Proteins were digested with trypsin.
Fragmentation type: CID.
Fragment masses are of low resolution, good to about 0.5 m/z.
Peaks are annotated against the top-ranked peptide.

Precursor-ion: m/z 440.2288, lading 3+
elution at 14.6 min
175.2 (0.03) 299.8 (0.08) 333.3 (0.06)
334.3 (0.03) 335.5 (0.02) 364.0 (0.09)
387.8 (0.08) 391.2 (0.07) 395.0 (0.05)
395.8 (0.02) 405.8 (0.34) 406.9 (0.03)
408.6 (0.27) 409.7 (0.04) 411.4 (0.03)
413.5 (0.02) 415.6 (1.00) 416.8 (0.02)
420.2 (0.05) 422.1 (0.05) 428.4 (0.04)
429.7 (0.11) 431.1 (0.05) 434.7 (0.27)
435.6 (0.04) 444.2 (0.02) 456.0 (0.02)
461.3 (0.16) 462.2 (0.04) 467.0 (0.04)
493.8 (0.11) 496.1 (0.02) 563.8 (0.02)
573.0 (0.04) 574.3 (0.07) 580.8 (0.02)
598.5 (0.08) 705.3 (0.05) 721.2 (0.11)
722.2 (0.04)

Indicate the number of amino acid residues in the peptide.
It contains 9 residues.

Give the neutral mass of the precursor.
Evaluating 3 × (m/z − 1.00728) gives 1317.665 Da.

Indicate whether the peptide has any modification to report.
Yes. Mods: a TMT 6/10/11-plex tag on the N-terminus.

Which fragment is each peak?
y4 461.3, b6++ 493.8, b5++ 429.7, b4 721.2, y5++ 299.8, y5 598.5, b3 574.3, y3 333.3, b8++ 573.0, b4 isotope 722.2, y4 isotope 462.2, y1 175.2

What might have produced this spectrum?
[TMT6plex]-ESQFHQASR (prob. 99%)

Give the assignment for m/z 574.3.
The identity of the m/z 574.3 peak is b3: the first 3 residues (ESQ), charge 1+.

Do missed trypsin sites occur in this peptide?
No missed cleavages.